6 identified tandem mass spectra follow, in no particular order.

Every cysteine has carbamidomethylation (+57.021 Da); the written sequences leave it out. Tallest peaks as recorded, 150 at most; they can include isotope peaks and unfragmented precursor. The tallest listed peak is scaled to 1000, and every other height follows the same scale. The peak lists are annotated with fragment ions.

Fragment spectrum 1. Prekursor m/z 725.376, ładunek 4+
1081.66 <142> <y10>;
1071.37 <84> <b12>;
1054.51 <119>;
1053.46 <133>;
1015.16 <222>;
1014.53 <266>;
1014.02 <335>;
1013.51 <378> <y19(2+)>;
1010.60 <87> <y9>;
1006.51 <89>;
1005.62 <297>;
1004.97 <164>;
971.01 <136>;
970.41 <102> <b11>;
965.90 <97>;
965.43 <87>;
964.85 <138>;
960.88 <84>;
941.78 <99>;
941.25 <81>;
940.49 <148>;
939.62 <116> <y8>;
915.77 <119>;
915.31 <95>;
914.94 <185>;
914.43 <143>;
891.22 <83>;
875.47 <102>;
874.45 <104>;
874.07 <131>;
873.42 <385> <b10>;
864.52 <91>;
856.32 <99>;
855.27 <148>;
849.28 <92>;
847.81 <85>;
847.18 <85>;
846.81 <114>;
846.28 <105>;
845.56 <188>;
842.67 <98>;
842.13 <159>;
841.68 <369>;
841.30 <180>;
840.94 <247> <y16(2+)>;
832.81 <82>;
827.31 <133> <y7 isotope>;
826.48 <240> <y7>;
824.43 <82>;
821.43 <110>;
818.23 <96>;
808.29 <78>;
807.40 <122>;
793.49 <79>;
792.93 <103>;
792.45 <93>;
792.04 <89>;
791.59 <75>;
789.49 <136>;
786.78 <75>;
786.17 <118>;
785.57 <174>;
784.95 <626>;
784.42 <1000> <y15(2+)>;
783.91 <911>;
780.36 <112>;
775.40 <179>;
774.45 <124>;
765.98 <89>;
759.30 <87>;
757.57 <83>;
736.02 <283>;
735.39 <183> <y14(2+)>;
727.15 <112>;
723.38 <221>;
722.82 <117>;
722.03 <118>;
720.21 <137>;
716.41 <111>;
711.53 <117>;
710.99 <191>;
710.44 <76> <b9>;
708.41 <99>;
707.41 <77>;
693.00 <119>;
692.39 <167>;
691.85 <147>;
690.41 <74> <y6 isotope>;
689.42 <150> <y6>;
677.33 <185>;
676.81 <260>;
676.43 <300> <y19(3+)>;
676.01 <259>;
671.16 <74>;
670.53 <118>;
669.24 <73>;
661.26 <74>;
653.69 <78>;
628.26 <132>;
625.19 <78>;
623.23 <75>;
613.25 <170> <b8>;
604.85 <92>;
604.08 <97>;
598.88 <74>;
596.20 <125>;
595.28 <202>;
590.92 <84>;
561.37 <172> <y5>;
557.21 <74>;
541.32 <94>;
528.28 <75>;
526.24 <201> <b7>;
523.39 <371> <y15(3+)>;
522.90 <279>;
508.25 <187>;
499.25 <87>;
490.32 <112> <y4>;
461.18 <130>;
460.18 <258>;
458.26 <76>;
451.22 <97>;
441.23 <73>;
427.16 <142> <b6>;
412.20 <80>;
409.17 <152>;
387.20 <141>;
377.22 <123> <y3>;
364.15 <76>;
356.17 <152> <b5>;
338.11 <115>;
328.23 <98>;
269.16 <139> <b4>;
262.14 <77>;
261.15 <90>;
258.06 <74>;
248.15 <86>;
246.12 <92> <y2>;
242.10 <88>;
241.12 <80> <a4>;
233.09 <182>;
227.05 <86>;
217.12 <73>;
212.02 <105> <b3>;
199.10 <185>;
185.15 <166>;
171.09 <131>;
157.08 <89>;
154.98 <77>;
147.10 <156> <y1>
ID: GGPGSAVSPYPTFNPSSDVAALHKAIMVK, secure
Matched intensity: 26%; Protein: Annexin A1 (ANXA1, P04083); Residues: 30-58

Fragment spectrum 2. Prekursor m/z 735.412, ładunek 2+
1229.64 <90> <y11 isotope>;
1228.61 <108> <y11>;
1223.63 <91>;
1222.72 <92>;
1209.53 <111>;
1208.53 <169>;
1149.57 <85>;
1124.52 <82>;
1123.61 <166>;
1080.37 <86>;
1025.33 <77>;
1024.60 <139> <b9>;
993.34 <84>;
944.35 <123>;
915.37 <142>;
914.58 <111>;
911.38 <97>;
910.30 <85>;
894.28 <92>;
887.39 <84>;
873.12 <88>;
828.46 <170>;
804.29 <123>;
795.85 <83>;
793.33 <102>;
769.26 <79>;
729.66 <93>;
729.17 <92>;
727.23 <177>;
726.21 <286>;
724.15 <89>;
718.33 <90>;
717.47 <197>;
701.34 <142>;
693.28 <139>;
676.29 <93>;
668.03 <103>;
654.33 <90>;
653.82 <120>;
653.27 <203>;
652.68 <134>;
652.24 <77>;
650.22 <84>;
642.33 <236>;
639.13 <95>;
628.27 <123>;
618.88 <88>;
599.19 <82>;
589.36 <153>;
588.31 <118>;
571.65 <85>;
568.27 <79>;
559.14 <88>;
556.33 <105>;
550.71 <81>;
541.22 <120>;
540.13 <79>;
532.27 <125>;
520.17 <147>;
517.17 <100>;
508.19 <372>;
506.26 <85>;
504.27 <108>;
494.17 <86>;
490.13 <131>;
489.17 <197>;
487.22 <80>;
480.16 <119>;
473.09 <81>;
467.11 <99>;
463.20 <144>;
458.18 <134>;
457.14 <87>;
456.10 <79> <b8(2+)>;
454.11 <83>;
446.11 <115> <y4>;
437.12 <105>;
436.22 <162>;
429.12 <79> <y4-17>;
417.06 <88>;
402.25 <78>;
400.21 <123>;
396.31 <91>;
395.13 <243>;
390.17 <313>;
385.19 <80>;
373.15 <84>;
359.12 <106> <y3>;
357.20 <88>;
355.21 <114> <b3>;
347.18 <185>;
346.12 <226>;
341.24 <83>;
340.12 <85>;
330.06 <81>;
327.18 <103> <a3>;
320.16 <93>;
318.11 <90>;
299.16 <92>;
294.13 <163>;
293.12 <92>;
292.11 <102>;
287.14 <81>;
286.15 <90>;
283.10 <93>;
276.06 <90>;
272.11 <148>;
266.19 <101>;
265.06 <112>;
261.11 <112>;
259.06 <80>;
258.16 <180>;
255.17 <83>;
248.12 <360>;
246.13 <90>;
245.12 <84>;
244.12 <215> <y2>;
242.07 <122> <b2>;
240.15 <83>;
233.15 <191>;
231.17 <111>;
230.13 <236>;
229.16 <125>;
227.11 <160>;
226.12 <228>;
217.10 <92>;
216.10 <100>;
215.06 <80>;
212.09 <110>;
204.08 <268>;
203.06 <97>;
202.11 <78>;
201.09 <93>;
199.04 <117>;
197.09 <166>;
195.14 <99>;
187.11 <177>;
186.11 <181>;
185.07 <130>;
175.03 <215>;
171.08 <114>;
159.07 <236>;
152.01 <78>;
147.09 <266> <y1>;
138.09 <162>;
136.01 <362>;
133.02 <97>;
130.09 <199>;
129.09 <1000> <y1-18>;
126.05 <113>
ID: KILLEELANSDPK, probable
Matched intensity: 13%; Protein: Lysine-specific demethylase 2A (KDM2A, Q9Y2K7); Residues: 493-505

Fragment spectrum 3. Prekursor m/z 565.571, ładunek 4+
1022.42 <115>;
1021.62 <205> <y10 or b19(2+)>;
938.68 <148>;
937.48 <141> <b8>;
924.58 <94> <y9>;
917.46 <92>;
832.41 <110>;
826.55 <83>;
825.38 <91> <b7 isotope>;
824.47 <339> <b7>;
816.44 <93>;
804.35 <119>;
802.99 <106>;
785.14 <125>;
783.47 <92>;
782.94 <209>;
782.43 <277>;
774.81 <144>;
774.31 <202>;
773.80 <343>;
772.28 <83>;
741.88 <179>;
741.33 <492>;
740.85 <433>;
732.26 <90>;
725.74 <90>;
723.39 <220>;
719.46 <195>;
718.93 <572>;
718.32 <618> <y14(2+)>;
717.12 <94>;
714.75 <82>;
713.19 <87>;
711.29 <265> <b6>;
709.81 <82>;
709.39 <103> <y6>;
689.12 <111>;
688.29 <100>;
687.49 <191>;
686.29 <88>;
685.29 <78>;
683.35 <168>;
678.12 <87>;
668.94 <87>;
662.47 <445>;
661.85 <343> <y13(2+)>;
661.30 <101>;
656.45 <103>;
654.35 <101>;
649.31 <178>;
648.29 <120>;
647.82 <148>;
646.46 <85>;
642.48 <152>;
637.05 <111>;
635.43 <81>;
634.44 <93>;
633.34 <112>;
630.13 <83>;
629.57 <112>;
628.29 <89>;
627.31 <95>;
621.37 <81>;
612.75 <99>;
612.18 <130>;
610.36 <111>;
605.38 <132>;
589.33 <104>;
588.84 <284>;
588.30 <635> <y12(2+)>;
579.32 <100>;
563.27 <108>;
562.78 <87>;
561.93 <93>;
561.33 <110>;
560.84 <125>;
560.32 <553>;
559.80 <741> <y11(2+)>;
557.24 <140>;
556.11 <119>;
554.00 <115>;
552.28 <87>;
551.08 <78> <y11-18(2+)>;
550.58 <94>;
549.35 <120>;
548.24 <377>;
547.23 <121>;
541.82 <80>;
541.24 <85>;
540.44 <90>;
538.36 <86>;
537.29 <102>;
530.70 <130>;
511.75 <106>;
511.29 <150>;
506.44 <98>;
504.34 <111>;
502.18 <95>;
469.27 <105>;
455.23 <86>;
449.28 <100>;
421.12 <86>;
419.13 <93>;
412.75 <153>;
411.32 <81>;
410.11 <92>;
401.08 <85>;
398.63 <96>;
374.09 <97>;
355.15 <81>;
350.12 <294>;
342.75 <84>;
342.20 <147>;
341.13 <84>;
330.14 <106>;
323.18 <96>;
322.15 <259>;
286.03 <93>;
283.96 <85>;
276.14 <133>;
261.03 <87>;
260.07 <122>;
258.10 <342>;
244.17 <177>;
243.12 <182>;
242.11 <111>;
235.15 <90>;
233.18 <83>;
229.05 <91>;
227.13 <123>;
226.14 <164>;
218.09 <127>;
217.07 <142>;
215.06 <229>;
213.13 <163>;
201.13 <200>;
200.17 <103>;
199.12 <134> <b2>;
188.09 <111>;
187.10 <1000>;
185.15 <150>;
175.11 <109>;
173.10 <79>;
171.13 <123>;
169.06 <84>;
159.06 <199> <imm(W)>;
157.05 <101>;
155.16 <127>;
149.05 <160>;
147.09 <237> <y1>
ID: TPWRGILLFGPPGTGKSYLAK, secure
Matched intensity: 18%

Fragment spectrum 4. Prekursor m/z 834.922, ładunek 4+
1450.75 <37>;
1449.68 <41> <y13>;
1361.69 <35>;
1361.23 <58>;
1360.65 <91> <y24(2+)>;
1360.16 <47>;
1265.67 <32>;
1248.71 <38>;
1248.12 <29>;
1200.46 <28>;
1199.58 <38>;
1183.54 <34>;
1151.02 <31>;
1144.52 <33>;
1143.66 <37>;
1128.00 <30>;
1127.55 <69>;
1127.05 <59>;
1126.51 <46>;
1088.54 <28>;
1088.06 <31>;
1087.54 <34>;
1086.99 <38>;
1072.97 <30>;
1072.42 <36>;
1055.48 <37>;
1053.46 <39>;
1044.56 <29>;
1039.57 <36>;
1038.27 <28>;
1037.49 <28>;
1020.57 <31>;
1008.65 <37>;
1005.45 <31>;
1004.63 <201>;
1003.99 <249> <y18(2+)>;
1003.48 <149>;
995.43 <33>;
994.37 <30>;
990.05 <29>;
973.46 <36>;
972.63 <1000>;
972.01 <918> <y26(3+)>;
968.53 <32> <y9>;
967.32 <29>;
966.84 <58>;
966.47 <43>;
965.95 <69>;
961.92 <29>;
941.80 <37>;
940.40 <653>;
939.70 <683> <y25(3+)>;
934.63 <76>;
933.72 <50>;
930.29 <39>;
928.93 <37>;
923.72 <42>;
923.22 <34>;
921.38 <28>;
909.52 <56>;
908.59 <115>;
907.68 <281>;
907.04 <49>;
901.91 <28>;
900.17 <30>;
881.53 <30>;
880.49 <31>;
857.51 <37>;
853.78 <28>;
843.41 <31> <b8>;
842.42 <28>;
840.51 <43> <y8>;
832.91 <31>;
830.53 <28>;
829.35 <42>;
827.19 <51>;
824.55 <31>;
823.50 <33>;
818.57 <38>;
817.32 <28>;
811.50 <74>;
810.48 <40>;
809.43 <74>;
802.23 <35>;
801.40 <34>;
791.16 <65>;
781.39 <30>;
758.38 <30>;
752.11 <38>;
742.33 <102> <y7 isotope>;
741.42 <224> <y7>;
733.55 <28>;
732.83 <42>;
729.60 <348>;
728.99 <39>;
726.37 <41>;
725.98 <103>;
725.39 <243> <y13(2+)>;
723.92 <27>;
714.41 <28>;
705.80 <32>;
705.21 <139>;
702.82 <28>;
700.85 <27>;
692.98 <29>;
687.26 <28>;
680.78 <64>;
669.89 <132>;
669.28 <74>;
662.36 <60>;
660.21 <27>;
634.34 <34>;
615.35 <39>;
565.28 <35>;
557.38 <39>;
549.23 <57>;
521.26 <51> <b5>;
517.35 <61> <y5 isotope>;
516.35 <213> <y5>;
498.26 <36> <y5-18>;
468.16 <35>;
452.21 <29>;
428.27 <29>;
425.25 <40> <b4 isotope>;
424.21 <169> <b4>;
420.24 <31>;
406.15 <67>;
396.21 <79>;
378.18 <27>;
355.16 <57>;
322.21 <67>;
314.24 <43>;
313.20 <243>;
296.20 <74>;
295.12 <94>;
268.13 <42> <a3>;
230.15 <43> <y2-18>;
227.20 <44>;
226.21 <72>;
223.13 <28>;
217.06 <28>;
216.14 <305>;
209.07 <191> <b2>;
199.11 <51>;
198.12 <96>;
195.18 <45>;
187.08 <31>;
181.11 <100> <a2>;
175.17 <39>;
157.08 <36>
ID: (-17.03)-QPSQPPPQEIFVPTTKEPCHSKVPQPGNTK, secure
Matched intensity: 30%; Protein: Small proline-rich protein 3 (SPRR3, Q9UBC9); Residues: 23-52

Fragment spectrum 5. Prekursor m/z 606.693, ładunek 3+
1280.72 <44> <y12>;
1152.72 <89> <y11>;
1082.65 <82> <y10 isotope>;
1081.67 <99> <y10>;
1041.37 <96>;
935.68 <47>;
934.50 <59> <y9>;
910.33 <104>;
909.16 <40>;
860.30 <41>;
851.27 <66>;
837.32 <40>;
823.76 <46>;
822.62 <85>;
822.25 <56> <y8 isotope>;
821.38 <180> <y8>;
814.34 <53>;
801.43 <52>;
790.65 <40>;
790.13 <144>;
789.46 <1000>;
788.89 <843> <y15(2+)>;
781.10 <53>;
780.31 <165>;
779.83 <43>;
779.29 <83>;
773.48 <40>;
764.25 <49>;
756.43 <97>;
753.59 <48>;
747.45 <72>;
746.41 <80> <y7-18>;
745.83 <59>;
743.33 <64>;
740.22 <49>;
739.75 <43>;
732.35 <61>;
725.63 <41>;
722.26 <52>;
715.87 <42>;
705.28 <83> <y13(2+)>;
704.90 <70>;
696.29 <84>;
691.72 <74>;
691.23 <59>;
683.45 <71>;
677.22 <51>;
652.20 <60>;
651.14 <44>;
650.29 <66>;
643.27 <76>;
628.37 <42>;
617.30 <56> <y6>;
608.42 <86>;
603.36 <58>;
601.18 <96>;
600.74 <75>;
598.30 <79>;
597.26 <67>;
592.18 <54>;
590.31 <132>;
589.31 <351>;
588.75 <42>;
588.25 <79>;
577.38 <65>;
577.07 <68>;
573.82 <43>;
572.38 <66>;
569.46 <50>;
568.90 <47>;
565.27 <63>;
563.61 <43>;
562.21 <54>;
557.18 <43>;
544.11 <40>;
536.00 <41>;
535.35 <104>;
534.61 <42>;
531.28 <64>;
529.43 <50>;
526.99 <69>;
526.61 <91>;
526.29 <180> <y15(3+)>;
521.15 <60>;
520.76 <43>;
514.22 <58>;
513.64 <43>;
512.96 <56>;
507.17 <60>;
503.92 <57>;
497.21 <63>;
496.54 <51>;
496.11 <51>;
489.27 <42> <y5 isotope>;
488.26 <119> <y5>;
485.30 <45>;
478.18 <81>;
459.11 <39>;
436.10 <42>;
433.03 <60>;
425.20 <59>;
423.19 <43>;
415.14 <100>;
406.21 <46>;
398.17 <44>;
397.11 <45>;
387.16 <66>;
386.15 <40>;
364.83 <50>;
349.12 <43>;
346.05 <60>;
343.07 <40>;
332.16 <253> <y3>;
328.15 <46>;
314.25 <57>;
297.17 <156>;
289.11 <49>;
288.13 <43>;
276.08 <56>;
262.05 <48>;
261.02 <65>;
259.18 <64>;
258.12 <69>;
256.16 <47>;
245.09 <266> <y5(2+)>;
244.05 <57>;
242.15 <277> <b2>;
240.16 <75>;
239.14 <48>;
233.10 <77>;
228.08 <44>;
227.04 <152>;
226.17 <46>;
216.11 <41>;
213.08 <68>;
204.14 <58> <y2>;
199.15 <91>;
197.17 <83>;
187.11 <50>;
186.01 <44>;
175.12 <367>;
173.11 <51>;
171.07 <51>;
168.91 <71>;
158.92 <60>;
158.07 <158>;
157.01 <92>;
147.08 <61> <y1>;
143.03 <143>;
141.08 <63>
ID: LKPAQKAFIGFEGVKGK, secure
Matched intensity: 23%; Protein: Desmoplakin (DSP, P15924); Residues: 2688-2704

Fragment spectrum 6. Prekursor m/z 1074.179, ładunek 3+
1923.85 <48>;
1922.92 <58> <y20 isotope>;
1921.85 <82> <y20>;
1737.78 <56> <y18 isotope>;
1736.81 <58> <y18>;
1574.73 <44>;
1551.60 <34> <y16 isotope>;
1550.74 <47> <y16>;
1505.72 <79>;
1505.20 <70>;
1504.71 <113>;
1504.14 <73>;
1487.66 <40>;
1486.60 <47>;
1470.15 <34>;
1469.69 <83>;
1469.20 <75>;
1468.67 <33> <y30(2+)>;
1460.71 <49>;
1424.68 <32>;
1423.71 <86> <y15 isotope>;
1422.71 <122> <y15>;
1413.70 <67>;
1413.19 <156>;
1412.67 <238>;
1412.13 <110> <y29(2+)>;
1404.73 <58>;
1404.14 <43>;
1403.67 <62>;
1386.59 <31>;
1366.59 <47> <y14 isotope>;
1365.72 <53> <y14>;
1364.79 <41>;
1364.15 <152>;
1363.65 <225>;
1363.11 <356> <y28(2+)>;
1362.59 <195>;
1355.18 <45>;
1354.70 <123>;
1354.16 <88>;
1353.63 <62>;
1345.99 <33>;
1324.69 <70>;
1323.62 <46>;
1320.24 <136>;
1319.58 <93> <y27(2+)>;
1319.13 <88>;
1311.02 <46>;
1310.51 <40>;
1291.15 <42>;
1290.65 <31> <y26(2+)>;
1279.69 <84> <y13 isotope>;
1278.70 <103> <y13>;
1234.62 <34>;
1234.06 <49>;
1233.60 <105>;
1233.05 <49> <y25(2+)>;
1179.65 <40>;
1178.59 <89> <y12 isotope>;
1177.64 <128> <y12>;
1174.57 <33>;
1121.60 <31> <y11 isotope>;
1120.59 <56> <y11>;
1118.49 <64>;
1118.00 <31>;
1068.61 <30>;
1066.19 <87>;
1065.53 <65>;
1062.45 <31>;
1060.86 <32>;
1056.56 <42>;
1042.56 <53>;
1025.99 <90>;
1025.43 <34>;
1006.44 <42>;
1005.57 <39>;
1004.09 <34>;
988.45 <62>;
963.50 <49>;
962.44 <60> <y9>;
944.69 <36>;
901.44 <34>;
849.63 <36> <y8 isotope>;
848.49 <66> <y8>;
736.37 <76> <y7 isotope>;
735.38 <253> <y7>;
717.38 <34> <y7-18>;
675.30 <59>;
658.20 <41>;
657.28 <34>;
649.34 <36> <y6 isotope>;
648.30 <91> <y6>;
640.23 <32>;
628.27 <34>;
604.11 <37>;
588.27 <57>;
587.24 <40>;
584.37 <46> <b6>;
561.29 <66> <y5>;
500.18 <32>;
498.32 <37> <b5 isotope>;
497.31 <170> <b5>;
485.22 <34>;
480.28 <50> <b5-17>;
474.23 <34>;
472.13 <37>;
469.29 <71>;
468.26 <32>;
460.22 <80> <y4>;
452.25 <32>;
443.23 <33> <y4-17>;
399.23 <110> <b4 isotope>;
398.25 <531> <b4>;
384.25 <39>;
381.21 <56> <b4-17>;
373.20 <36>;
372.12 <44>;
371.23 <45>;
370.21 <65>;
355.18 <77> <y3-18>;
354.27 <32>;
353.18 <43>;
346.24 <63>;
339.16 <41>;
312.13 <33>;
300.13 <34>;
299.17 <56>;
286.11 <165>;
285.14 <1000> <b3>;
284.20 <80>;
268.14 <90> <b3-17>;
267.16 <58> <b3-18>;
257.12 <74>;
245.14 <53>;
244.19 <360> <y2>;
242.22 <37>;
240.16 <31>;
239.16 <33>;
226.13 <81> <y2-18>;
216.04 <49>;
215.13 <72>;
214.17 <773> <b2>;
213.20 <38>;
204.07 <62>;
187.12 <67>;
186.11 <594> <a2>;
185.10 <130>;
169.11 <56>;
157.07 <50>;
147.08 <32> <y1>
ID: NVALVSGDTENAKGQGEQGSTGGTNISSTSEPK, secure
Matched intensity: 52%; Protein: Extracellular matrix protein 1 (ECM1, Q16610); Residues: 506-538

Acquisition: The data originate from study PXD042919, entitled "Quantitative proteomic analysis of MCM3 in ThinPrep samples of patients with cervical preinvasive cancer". Sample from Homo sapiens. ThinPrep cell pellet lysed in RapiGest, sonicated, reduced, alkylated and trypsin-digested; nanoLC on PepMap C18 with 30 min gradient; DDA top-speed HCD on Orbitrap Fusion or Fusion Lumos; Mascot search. Proteolytic enzyme: trypsin. Fragment m/z values are accurate only to about 0.5.